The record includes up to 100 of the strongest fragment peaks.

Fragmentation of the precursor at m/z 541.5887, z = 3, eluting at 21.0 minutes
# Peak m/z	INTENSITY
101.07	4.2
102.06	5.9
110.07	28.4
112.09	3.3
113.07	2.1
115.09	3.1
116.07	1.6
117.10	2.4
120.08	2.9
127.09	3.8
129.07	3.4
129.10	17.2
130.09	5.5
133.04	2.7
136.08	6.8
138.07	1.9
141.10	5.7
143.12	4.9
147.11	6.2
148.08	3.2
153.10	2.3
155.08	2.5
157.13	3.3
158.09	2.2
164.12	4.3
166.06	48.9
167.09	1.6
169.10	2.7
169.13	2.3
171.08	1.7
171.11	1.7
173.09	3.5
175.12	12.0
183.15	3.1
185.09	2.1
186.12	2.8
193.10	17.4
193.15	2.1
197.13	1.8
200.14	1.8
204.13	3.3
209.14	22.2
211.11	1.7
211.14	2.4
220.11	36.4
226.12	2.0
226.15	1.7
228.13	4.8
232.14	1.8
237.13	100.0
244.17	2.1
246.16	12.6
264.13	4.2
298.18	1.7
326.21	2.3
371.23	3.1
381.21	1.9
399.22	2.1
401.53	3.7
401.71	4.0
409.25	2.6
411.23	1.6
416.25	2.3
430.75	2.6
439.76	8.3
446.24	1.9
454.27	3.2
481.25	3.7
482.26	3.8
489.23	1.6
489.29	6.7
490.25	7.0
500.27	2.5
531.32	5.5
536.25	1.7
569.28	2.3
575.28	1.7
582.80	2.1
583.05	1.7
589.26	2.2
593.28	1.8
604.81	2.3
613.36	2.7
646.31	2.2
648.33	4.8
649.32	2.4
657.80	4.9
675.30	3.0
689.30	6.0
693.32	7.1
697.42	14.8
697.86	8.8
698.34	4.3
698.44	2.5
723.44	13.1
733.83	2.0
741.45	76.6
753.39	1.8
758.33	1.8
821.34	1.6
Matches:
1) [+57.0215]-YAEERDRAEAEAR (35%)
Observed mass: 1621.744 Da
Interpreted peaks: 102.06: imm(E), 112.09: imm(R-NH3), 136.08: imm(Y), 158.09: y1-NH3, 175.12: y1, 193.10: a1, 246.16: y2, 264.13: a2, 401.53: y10³⁺, 401.71: y7²⁺, 446.24: y4, 489.23: b7²⁺, 575.28: y5, 589.26: b9²⁺, 593.28: y10-NH3²⁺, 646.31: y6, 657.80: y11-NH3²⁺, 689.30: b11²⁺, 693.32: y12-NH3²⁺, 821.34: b6

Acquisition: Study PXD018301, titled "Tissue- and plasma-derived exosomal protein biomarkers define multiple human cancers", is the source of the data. The study's record names Homo sapiens and Mus musculus. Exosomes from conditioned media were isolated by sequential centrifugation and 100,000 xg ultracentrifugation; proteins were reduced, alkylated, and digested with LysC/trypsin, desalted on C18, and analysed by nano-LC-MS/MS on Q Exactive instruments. The sample: strain: 4T1 (breast cancer cell line); material: exosomes from cell culture supernatant; extract: sequential ultracentrifugation, tryptic digest. Peptides were generated by digestion with trypsin. Frag. method: HCD.